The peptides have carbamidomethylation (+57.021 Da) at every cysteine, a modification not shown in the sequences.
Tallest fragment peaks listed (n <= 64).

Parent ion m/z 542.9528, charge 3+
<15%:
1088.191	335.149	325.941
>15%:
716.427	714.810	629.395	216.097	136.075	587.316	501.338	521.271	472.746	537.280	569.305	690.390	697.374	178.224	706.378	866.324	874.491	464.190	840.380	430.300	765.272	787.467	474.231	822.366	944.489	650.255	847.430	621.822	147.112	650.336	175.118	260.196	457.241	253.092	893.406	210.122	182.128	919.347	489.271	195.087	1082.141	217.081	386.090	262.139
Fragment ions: 147.112 [y1] | 260.196 [y2] | 430.300 [y4] | 501.338 [y5] | 629.395 [y7] | 716.427 [y8] | 787.467 [y9] | 874.491 [y10] | 706.378 [y15^2+] | 216.097 [b2] | 840.380 [b8] | 697.374 [y15-H2O^2+] | 822.366 [b8-H2O] | 893.406 [b9-H2O] | 537.280 [precursor-NH3^3+] | 195.087 [int(GH)] | 217.081 [int(ES)]
Best hit: TNIGHTESASGAAGLIK [almost certain, 99%]
Mods: none
Formula: C68H115N21O25
Precursor mass error: -0.4 ppm
Intensity explained: 43%
Cleavages seen: 9 of 16
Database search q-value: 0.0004
Taxon: Mycolicibacterium smegmatis
Observed mass: 1625.837 Da
Order not shown by the fragments: T1-N2, I3-E7, G11-A12, G14-L15

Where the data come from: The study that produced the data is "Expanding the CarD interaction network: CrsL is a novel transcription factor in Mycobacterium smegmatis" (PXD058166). Derived from Mycolicibacterium smegmatis. The sample: material: cells; genotype: CarD-FLAG; treatment: anhydrotetracycline induction; dose: 1 ng/mL anhydrotetracycline; time: exponential phase (6 h); medium: Middlebrook 7H9 with 0.2% glycerol and 0.05% Tween 80; extract: anti-FLAG immunoprecipitation eluate. Cleavage enzyme: trypsin. Instrument = Orbitrap Fusion Lumos; fragmentation = HCD.